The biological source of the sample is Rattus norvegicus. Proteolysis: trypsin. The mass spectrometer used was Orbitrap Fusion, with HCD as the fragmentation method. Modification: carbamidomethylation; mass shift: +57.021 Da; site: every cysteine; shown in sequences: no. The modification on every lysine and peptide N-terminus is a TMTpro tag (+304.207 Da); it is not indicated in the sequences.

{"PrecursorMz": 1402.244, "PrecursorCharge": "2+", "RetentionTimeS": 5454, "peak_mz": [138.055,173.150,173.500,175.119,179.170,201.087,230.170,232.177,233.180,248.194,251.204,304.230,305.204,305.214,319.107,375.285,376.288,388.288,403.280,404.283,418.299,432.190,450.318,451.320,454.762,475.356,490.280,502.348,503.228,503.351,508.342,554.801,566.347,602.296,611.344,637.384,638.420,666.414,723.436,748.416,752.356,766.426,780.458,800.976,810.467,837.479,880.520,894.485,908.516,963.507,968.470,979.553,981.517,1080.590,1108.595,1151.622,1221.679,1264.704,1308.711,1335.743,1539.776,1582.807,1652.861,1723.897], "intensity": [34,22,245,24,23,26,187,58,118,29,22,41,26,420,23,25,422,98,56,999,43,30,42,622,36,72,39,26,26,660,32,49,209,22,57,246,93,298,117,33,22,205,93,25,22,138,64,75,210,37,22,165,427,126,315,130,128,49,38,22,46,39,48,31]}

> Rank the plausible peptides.
VVYGGGAAEISCALAVSQEADK 99%

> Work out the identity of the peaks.
y1 (451.320), y2 (566.347), y3 (637.384), y4 (766.426), y5 (894.485), y6 (981.517), y7 (1080.590), y8 (1151.622), y9 (1264.704), y10 (1335.743), y12 (1582.807), b1 (404.283), b2 (503.351), b3 (666.414), b4 (723.436), b5 (780.458), b6 (837.479), b7 (908.516), b8 (979.553), b9 (1108.595), b10 (1221.679), b11 (1308.711), b13 (1539.776), b14 (1652.861), b15 (1723.897), y4-H2O (748.416), y6-H2O (963.507), a1 (376.288), a2 (475.356), a3 (638.420), a7 (880.520), int. AE (201.087), int. SCA (319.107), int. ISCA (432.190), whole tag (305.214)

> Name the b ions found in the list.
b1, b2, b3, b4, b5, b6, b7, b8, b9, b10, b11, b13, b14 and b15.

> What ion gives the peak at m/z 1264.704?
The peak at m/z 1264.704 is y9: the last 9 residues (LAVSQEADK), charge 1+.

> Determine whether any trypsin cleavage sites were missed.
There are none.

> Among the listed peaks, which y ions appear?
y1, y2, y3, y4, y5, y6, y7, y8, y9, y10 and y12.